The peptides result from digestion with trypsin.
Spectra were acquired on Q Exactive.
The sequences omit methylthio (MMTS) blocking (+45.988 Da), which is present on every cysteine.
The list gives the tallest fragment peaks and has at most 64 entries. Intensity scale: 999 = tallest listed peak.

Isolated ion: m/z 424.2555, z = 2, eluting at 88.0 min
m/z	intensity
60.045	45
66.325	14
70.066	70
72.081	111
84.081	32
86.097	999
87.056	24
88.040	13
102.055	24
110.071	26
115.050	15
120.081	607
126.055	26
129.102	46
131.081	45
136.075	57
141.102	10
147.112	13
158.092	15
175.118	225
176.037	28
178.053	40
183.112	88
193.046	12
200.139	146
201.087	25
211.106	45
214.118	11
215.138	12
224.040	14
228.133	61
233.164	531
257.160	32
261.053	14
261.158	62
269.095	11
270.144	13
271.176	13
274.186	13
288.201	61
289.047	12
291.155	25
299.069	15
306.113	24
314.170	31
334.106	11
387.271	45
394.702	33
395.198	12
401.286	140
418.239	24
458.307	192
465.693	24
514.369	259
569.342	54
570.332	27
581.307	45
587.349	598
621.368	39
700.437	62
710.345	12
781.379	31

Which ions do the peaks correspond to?
175.118 is y1 +R; 274.186 is y2 +V; 387.271 is y3 +L; 458.307 is y4 +A; 587.349 is y5 +E; 700.437 is y6 +I; 261.158 is b2 +FI; 158.092 is y1-NH3; 257.160 is y2-NH3; 569.342 is y5-H2O; 233.164 is a2; 201.087 is internal EA; 314.170 is internal IEA; 72.081 is Imm-V; 86.097 is Imm-L/I; 102.055 is Imm-E; 120.081 is Imm-F

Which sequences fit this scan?
FIEALVR
Posterior probability: 0.99
Alternatives: -